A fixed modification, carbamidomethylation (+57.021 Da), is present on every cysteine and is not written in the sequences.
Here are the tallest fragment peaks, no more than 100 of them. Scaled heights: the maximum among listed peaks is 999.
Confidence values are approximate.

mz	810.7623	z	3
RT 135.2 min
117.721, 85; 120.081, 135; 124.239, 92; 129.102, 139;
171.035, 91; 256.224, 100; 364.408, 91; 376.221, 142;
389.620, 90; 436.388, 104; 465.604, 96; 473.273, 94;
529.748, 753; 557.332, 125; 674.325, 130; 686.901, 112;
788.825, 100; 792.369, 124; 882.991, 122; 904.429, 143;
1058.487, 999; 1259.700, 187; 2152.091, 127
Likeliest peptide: SVKLEPPPPLSGGLPGTENADQAR
Estimated confidence: 90%
PTMs: none
Chemical formula: C105H172N30O36
Calculated mass: 2429.2551 Da
Error: +4.1 ppm
Explained intensity: 64%
Cleavages seen: 7 of 23
Source protein: Uncharacterized protein (LOC112282949, A9S1E8)
Protein's organism: Physcomitrium patens
Annotation: 674.325 (y_6); 904.429 (y_8); 1058.487 (y_10); 529.748 (y_10 2+); 557.332 (b_5); 376.221 (b_7 2+); 473.273 (b_9 2+); 1259.700 (b_13); 686.901 (b_14 2+)

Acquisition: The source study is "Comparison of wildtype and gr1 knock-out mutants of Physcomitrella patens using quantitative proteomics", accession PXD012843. The sample under study is from Physcomitrium patens. Recorded for this sample: material: protonema; treatment: high light; time: 1 h; mixed genotypes: wild type background (plastid roGFP2 sensor line) and gr1 knockout. The proteins had been digested by trypsin. Tandem mass spectra were obtained on Q Exactive by means of HCD fragmentation.